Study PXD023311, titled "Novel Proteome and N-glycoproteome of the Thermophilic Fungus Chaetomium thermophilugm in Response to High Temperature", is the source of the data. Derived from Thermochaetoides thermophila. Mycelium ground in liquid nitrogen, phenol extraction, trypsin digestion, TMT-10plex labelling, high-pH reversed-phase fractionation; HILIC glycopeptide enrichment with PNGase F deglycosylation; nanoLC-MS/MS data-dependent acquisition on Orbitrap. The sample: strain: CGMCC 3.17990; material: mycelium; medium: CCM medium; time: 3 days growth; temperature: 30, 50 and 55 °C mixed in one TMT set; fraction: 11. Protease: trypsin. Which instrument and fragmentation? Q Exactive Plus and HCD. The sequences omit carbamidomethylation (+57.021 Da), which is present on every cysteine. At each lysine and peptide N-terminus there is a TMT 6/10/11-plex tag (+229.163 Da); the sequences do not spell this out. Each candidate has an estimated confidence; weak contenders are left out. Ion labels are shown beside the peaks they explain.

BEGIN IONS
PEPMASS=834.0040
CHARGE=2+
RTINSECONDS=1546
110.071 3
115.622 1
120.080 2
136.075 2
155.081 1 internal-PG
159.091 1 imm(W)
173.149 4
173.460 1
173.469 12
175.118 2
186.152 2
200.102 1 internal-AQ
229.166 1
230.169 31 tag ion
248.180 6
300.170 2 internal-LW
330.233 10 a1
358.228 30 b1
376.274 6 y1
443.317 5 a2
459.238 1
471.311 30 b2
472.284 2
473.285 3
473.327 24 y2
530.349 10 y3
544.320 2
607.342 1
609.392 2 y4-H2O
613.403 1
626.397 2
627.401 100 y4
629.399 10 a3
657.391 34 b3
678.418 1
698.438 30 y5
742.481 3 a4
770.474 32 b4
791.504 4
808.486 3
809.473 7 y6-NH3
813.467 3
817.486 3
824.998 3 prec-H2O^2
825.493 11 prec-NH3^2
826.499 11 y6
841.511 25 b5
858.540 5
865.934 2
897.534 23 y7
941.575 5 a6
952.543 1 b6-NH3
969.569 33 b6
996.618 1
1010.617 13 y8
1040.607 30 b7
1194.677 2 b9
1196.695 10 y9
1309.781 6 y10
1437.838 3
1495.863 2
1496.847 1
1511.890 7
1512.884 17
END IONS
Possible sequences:
1) QLWLAQAPGPK, probability 0.99
Error: -2.3 ppm | Intensity explained: 84% | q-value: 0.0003 | Species: Chaetomium thermophilum | Measured neutral mass: 1665.993 Da